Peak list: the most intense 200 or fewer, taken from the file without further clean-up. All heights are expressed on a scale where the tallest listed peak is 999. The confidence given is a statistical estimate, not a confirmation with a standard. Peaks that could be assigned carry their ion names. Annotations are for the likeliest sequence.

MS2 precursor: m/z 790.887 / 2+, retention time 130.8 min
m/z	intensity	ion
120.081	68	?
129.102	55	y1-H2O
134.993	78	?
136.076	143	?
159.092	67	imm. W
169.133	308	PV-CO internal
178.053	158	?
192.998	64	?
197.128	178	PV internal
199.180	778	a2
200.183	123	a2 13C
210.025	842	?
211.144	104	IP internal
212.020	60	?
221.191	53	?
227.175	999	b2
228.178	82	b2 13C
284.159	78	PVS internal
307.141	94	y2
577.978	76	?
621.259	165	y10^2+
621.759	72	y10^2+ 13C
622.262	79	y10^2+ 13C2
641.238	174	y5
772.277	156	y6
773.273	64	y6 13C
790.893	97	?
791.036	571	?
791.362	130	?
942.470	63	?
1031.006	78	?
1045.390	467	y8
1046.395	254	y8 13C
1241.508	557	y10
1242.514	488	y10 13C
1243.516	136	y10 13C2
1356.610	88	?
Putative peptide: IIIPVSWMC[Carbamidomethyl]SSC[Carbamidomethyl]K 0.99
Formula: C69H113N17O19S3 | Matched intensity: 68% | Bonds covered: 6 of 12 | Observed mass: 1579.759 Da

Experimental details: Species in the dataset: Leishmania tarentolae and Trypanosoma cruzi cruzi. The protein sample was treated with trypsin for digestion. Spectra were acquired on Q Exactive.